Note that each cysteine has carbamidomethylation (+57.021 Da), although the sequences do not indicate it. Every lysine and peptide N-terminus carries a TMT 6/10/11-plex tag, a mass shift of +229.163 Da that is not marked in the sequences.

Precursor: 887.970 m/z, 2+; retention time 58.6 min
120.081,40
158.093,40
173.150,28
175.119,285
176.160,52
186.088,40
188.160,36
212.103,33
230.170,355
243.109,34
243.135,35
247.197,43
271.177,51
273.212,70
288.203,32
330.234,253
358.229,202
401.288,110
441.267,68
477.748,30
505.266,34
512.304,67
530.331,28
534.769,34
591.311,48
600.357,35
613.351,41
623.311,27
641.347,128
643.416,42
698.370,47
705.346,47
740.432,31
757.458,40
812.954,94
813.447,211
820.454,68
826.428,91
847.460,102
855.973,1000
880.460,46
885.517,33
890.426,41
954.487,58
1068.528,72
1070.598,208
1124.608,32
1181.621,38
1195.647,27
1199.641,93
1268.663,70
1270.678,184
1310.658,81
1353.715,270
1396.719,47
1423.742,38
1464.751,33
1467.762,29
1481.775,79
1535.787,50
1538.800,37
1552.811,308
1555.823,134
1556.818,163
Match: QM[Oxidation]AEGQQNLELIR
Probability correct: 99%
Molecular formula: C71[13C]4H128N21[15N]O25S
Theoretical neutral mass: 1773.9246 Da
Backbone bonds with an ion: 11 of 12
Protein match: LYR motif-containing protein 4 homolog (bcn92, O46098)
Neutral mass: 1773.925 Da
Fragment annotation: y_1 at 175.119, y_2 at 288.203, y_3 at 401.288, y_4 at 530.331, y_5 at 643.416, y_6 at 757.458, y_7 at 885.517, y_9 at 1070.598, y_10 at 1199.641, y_11 at 1270.678, b_1 at 358.229, b_2 at 505.266, b_4 at 705.346, b_6 at 890.426, y_1-17 at 158.093, y_2-17 at 271.177, y_6-17 at 740.432, y_10-18 at 1181.621, y_12-64 at 1353.715, b_2-64 at 441.267, b_3-64 at 512.304, b_4-64 at 641.347, b_5-64 at 698.370, b_6-64 at 826.428, b_7-64 at 954.487, b_8-64 at 1068.528, b_10-64 at 1310.658, b_11-64 at 1423.742, a_1 at 330.234, parent-64^2 at 855.973, whole tag at 230.170

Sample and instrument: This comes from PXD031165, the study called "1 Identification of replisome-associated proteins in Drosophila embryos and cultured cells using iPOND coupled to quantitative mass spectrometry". Sample: Drosophila melanogaster. iPOND (isolation of proteins on nascent DNA) coupled to TMT quantitative proteomics was used to identify replication fork-associated proteins in post-MZT Drosophila embryos and cultured S2 cells. EdU pulse-labelled samples were compared with thymidine chase controls across biological replicates multiplexed in one TMT experiment per system. Sample details: extract: iPOND streptavidin pull-down of EdU-labelled nascent chromatin; multiplexed conditions: EdU pulse and thymidine chase replicates. The enzyme used for digestion was trypsin. The fragments were produced by HCD.